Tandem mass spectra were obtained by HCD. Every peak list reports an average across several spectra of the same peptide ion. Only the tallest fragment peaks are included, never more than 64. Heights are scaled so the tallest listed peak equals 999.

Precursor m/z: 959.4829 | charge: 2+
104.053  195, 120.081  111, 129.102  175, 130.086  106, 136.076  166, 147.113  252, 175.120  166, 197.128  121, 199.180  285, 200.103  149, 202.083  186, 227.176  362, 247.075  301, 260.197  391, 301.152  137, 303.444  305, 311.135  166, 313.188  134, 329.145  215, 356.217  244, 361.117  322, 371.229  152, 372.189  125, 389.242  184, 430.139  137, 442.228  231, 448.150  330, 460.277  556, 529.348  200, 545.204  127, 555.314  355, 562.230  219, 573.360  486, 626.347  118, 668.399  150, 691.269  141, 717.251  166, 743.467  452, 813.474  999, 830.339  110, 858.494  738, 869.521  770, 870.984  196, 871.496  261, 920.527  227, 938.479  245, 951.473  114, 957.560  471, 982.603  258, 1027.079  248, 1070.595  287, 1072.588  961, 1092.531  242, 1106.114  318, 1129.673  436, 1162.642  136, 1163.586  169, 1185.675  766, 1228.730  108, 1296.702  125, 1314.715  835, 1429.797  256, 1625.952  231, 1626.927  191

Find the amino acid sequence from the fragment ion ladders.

Precursor m/z = 959.4829, charge = 2+, neutral mass = 1916.951 Da.

With water plus a proton (19.018) as the starting point, the y ladder from the C-terminus reads:
y1 147.113: +128.095 = K
y2 260.197: +113.084 = L/I
y3 389.242: +129.045 = E
y4 460.277: +71.035 = A
y5 573.360: +113.083 = L/I
y7 743.467: +170.107 = a gap that could be A + V, or G + L/I
y8 858.494: +115.027 = D
y9 957.560: +99.066 = V
y10 1072.588: +115.028 = D
y11 1185.675: +113.087 = L/I
y12 1314.715: +129.040 = E
Interval from the last y ion to the full peptide (MH+): 603.24 = unidentified residues

The b series goes from the N-terminus, and its starting value is a proton (1.007):
b2 247.075: +246.068 = a gap that could be D + M
b3 361.117: +114.042 = N
b4 448.150: +87.033 = S

The complement of y 1314.715 lies 156.10 from b 448.150: R

So far the sequence reads {246.068}NSRELDVD{170.107}LAELK, with masses in place of the unread parts. Leu and Ile weigh the same, so both are written L.

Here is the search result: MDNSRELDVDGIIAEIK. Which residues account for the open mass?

MD accounts for the 246.068 gap (calc. 246.067).
GI accounts for the 170.107 gap (calc. 170.106).
The peptide's calculated mass is 1916.951 Da.

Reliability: 0.99
Fragment annotation: M immonium (104.053), y1-H2O (129.102), y1-NH3 (130.086), y1 (147.113), internal II-CO (199.180), internal NS (202.083), internal II (227.176), b2 (247.075), y2 (260.197), b3 (361.117), y3-H2O (371.229), y3 (389.242), b4-H2O (430.139), b4 (448.150), y4 (460.277), y5 (573.360), y7 (743.467), y8 (858.494), y9 (957.560), y10 (1072.588), y11 (1185.675), y12-H2O (1296.702), y12 (1314.715)